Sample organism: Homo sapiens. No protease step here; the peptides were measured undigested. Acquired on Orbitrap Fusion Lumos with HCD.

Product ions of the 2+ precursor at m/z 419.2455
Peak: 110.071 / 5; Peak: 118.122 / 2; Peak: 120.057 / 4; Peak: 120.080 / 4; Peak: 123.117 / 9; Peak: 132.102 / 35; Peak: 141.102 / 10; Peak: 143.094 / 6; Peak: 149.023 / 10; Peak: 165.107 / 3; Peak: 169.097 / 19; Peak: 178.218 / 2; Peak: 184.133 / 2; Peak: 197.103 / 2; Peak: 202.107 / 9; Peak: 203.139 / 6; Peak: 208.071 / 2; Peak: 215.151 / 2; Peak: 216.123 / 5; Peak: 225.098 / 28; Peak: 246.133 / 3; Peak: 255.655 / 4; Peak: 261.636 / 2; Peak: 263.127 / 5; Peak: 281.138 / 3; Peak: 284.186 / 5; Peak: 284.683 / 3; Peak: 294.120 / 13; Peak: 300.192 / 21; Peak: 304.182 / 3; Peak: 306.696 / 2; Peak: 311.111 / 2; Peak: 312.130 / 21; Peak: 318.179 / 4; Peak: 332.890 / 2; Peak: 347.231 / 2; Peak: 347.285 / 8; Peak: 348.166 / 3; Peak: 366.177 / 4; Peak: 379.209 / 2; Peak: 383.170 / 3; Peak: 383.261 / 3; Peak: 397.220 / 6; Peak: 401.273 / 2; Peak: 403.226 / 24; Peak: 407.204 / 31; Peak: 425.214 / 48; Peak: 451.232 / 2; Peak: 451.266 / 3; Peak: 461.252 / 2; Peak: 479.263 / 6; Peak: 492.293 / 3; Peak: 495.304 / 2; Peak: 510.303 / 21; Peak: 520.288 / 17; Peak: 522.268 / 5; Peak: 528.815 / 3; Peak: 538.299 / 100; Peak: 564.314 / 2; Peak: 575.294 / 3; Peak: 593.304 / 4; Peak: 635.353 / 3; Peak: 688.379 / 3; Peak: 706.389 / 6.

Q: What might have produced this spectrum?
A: SHSLLPAL - very strong

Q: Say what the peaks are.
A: 110.071 -> imm(H) | 132.102 -> y1+ | 141.102 -> int PA-CO | 169.097 -> int PA | 197.103 -> a2+ | 203.139 -> y2+ | 225.098 -> b2+ | 294.120 -> b3-H2O+ | 300.192 -> y3+ | 312.130 -> b3+ | 318.179 -> b6++ | 397.220 -> a4+ | 407.204 -> b4-H2O+ | 425.214 -> b4+ | 451.266 -> int HSLL | 510.303 -> a5+ | 520.288 -> b5-H2O+ | 538.299 -> b5+ | 635.353 -> b6+ | 688.379 -> b7-H2O+ | 706.389 -> b7+

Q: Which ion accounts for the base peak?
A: That's b5+ at m/z 538.299, in other words the first 5 residues (SHSLL), charge 1+.

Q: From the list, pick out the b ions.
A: b2, b3, b4, b5, b6 and b7.